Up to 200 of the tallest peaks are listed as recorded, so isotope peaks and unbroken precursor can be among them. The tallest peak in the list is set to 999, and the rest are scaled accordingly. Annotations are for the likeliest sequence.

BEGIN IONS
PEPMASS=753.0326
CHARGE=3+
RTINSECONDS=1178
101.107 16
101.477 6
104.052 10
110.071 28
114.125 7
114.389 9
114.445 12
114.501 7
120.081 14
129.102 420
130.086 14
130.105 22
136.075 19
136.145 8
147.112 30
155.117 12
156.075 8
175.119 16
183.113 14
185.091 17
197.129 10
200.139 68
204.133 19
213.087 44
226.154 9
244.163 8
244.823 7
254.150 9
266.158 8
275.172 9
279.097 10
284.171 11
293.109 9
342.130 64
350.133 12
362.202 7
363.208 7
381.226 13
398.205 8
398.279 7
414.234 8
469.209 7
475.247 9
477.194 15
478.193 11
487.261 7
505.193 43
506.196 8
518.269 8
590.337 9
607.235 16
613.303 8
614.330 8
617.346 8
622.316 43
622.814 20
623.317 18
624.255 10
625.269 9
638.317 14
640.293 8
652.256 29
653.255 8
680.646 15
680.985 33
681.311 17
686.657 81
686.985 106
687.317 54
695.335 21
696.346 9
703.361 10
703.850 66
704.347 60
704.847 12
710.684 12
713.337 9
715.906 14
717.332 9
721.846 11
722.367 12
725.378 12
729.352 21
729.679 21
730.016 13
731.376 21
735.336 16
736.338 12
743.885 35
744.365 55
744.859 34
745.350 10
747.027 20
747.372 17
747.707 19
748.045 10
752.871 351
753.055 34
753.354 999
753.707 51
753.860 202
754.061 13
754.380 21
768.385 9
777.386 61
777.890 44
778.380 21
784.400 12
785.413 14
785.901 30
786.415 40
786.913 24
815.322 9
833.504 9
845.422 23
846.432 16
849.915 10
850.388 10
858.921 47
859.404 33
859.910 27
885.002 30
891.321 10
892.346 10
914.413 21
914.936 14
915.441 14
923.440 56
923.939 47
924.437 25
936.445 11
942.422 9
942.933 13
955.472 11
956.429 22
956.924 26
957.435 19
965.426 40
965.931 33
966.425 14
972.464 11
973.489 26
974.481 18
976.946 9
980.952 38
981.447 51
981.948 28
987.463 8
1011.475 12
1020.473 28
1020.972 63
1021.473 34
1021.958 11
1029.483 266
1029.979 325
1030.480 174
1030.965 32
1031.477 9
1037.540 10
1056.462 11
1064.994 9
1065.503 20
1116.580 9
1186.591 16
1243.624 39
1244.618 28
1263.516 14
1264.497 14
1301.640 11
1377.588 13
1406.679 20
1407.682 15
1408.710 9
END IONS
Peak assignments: 147.112 y1 +K, 284.171 y2 +H, 518.269 y4 +FS, 845.422 y7 +NGR, 973.489 y8 +Q, 487.261 y8++, 1186.591 y11 +GGV, 1243.624 y12 +G, 622.316 y12++, 1406.679 y13 +Y, 703.850 y13++, 777.386 y14++ +F, 858.921 y15++ +Y, 923.440 y16++ +E, 980.952 y17++ +D, 1029.483 y18++ +P, 686.657 y18+++, 729.352 y19+++ +K, 200.139 b2 +AK, 987.463 b18++, 129.102 y1-H2O, 130.086 y1-NH3, 266.158 y2-H2O, 955.472 y8-H2O, 613.303 y12-H2O++, 695.335 y13-NH3++, 768.385 y14-H2O++, 849.915 y15-H2O++, 850.388 y15-NH3++, 914.413 y16-H2O++, 914.936 y16-NH3++, 1020.473 y18-H2O++, 1020.972 y18-NH3++, 183.113 b2-NH3, 747.027 parent-H2O+++, 342.130 int PDE, 505.193 int PDEY, 652.256 int PDEYF, 815.322 int PDEYFY, 101.107 K immonium, 110.071 H immonium, 120.081 F immonium, 136.075 Y immonium, 130.105 y1-H2O iso1, 506.196 int PDEY iso1, 622.814 y12++ iso1, 623.317 y12++ iso2, 653.255 int PDEYF iso1, 704.347 y13++ iso1, 704.847 y13++ iso2, 777.890 y14++ iso1, 846.432 y7 iso1, 915.441 y16-NH3++ iso1, 923.939 y16++ iso1, 924.437 y16++ iso2, 981.447 y17++ iso1, 981.948 y17++ iso2, 1021.473 y18-NH3++ iso1, 1029.979 y18++ iso1, 1030.480 y18++ iso2, 1244.618 y12 iso1, 1407.682 y13 iso1
Match: AKPDEYFYGGGVQNGRFSHK
Estimated confidence: near certain, 99%
Molecular formula: C102H145N29O30 | Calculated mass: 2256.0712 Da | Mass error: +2.1 ppm | Intensity explained: 45% | Backbone bonds with an ion: 14 of 19 | Source protein: Glycoside hydrolase family 31 (Amuc_1008, B2UQU9) | Taxon: Akkermansia muciniphila | Observed mass: 2256.076 Da

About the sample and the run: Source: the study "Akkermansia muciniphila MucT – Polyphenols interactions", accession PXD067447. The sample was taken from Akkermansia muciniphila ATCC BAA-835. The peptides come from proteins digested with trypsin. Recorded with HCD fragmentation (instrument: Orbitrap Exploris 480).